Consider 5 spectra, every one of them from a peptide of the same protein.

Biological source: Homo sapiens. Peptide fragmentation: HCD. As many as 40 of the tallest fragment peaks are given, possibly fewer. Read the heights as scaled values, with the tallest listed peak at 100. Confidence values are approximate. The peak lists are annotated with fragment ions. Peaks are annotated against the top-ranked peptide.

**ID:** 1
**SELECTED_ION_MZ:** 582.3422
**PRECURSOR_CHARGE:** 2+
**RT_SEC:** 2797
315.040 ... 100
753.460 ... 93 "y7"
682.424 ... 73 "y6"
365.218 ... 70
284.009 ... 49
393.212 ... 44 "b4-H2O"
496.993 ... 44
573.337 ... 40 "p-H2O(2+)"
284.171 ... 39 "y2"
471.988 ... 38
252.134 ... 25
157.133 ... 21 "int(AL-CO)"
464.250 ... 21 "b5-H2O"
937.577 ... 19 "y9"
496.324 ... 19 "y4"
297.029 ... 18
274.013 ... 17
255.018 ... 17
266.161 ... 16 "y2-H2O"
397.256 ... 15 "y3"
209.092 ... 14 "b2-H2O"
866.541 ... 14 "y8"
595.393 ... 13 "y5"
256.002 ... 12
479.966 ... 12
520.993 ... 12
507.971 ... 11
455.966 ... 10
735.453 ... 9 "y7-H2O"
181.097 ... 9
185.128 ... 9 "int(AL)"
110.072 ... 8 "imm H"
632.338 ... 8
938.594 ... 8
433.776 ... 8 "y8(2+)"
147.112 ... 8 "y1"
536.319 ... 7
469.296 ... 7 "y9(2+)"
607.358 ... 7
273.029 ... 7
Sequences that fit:
#1 EPALASVVIHK (99%)

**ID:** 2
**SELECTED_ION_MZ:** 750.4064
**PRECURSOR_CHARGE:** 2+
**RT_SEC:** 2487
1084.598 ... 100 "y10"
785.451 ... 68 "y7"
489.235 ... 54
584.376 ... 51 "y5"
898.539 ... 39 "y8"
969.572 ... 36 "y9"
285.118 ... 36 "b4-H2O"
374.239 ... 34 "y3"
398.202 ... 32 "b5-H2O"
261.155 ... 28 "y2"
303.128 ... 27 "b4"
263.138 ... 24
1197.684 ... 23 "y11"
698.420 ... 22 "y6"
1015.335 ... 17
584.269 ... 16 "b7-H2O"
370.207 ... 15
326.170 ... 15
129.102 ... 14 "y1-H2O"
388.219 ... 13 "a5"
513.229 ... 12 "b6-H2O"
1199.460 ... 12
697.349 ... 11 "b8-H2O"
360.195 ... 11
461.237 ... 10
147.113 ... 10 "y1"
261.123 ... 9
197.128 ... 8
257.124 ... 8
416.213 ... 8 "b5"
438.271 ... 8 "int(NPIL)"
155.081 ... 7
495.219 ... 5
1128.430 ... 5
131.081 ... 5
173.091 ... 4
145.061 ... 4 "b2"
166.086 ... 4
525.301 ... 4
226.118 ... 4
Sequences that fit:
#1 GSGTIDALSNPILNK (99%)

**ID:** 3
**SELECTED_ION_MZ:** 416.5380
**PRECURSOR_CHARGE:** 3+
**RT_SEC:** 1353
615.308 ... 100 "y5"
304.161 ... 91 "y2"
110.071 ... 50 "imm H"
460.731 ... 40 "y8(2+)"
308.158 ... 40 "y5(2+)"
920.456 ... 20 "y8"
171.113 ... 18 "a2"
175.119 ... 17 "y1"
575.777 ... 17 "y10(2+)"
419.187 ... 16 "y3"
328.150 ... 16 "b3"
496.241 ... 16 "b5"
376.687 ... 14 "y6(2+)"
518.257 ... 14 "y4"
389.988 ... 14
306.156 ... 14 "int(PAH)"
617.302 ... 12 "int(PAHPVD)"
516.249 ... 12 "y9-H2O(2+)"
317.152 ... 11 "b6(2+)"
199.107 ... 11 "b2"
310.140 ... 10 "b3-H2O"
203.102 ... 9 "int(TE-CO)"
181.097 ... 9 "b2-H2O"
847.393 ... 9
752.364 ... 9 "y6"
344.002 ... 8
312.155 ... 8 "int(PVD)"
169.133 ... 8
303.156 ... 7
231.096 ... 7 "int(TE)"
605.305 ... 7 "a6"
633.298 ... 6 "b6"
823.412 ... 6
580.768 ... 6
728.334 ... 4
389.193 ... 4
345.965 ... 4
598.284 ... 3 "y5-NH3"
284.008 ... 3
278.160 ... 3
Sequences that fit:
#1 PTEPAHPVDER (99%)

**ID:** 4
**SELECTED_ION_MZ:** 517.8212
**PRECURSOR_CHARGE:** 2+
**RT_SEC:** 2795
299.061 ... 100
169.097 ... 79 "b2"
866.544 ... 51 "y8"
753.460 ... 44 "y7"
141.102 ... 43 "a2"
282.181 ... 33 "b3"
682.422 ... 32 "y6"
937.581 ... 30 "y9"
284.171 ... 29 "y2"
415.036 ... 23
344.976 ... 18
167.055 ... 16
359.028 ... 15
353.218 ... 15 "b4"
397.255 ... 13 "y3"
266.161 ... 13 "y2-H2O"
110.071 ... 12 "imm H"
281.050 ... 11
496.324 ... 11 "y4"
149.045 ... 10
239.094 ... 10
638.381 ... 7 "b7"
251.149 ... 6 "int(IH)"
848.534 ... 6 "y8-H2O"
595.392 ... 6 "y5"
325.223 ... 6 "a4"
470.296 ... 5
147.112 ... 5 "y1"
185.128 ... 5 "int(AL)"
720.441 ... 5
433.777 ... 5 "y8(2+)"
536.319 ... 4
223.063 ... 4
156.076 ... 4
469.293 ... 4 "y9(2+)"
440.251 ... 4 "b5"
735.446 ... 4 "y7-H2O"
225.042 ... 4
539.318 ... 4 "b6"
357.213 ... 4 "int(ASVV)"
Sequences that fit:
#1 PALASVVIHK (99%)

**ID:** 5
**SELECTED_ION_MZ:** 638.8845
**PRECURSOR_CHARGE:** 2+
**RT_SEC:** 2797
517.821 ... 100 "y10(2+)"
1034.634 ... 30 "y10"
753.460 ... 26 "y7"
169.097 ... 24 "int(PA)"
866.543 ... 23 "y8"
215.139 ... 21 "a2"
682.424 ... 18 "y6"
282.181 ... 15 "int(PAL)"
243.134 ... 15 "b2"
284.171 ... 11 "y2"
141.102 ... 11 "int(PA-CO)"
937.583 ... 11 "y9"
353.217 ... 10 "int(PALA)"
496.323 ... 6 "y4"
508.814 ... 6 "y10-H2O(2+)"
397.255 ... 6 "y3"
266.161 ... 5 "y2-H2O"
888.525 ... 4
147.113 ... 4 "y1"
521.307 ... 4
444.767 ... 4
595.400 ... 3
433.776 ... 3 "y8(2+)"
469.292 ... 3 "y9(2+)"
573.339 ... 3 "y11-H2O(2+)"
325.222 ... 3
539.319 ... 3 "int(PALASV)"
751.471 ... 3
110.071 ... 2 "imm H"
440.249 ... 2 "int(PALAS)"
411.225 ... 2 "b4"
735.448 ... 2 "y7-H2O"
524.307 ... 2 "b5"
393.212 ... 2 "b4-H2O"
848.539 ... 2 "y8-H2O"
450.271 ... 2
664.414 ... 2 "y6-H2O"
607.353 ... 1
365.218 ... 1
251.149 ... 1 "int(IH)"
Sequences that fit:
#1 LEPALASVVIHK (99%)

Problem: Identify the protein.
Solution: Fidgetin-like protein 1 (FIGNL1, Q6PIW4).

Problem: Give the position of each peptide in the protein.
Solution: LEPALASVVIHK (130-141), EPALASVVIHK (131-141), PALASVVIHK (132-141), GSGTIDALSNPILNK (262-276), PTEPAHPVDER (365-375).

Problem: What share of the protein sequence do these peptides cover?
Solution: 6% coverage, from 38 of 674 residues.